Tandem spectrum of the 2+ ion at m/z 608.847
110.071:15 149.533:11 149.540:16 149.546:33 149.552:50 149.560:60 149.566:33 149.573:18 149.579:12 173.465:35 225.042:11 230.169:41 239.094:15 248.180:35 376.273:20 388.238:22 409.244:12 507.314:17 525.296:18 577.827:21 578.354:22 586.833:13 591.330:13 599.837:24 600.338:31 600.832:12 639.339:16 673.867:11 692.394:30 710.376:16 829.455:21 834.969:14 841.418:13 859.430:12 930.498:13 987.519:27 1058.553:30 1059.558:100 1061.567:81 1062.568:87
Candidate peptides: {"(tmt)-GTHNAMK(tmt)": "99%"}
PTMs: a TMT 6/10/11-plex tag on the N-terminus and a TMT 6/10/11-plex tag on K7; Matched intensity: 30%; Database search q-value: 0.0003; From protein: Electron transfer flavoprotein-ubiquinone oxidoreductase (CTHT_0042730, G0SAL7); Protein positions: 427-433; Species: Chaetomium thermophilum; Measured neutral mass: 1215.679 Da
Peak labels: 230.169 = intact tag, 600.338 = precursor-NH3^2, 692.394 = y4, 599.837 = precursor-H2O^2, 388.238 = b2, 578.354 = y3, 829.455 = y5, 376.273 = y1, 525.296 = b3, 507.314 = y2, 710.376 = b5, 639.339 = b4, 110.071 = imm. H, 841.418 = b6, 930.498 = y6

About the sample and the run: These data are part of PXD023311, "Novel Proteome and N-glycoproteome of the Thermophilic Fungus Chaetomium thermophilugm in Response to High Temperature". The sample under study is from Thermochaetoides thermophila. The sample: strain: CGMCC 3.17990; material: mycelium; medium: CCM medium; time: 3 days growth; temperature: 30, 50 and 55 °C mixed in one TMT set; fraction: 11. Digestion protease: trypsin. For these measurements the instrument was Q Exactive Plus and fragmentation was done by HCD.